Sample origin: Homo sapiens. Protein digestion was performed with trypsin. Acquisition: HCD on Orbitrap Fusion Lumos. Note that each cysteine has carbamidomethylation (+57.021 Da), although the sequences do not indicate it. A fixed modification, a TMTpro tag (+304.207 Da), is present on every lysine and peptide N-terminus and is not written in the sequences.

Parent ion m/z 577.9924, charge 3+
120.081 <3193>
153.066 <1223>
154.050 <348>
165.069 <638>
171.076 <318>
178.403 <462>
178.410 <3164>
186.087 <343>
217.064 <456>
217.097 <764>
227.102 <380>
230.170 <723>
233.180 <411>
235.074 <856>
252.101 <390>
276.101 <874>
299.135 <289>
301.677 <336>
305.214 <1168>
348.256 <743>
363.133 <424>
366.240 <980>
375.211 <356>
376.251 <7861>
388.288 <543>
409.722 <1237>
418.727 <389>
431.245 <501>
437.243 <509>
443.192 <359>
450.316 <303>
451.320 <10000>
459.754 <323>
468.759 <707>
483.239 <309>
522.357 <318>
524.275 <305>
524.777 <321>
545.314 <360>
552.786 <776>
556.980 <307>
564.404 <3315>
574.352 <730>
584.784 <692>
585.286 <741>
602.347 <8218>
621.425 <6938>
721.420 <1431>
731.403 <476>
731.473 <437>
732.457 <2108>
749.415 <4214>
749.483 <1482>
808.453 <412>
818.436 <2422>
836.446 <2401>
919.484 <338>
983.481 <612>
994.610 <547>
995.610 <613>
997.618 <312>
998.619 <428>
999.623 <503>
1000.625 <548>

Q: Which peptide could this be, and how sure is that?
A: APEFSM[Oxidation]QGLK - 99%

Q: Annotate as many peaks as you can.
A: y1 at 451.320, b3 at 602.347, b1 at 376.251, y3 at 621.425, b4 at 749.415, y2 at 564.404, immonium F at 120.081, b5-H2O at 818.436, b5 at 836.446, y4-NH3 at 732.457, y4 at 749.483, a4 at 721.420, whole tag at 305.214, internal-M[Oxidation]Q at 276.101, internal-SM[Oxidation] at 235.074, a1 at 348.256, a3 at 574.352, b6 at 983.481, b4-H2O at 731.403, internal-SM[Oxidation]-H2O at 217.064, y4-H2O at 731.473, internal-SM[Oxidation]Q at 363.133, a5 at 808.453, internal-PE at 227.102, internal-QG at 186.087, b6-CH4SO at 919.484

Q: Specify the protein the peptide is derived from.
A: Epithelial cell adhesion molecule (EPCAM, P16422), residues 256 to 265.

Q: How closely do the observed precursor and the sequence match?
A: The theoretical m/z is 577.9914, which gives an error of +1.8 ppm.

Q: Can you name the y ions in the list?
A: y1, y2, y3 and y4.

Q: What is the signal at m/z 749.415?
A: The signal at m/z 749.415 corresponds to b4, namely the first 4 residues (APEF), charge 1+.